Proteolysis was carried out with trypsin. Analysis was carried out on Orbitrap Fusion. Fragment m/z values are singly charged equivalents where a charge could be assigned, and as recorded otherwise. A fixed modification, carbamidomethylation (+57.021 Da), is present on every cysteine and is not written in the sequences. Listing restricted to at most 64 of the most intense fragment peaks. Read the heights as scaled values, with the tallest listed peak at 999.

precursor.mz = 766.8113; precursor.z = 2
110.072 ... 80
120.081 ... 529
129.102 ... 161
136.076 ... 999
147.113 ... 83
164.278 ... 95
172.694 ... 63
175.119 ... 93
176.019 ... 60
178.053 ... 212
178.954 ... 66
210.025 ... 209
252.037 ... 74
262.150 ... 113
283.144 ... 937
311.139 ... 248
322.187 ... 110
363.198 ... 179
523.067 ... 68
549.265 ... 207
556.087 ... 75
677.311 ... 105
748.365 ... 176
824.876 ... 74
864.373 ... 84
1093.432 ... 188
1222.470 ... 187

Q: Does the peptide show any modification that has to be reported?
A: Nope.

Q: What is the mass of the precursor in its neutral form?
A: 1531.608 Da, found by subtracting 1.00728 from the m/z and multiplying the difference by 2.

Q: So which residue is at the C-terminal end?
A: Arginine, symbol R.

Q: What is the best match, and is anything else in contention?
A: YFEDDDAQADTSR 0.99

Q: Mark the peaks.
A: 120.081 imm(F) | 136.076 imm(Y) | 175.119 y1 | 262.150 y2 | 283.144 a2 | 311.139 b2 | 363.198 y3 | 549.265 y5 | 677.311 y6 | 748.365 y7 | 1093.432 y10 | 1222.470 y11

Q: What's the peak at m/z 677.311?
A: m/z 677.311 = y6; the last 6 residues (QADTSR), charge 1+.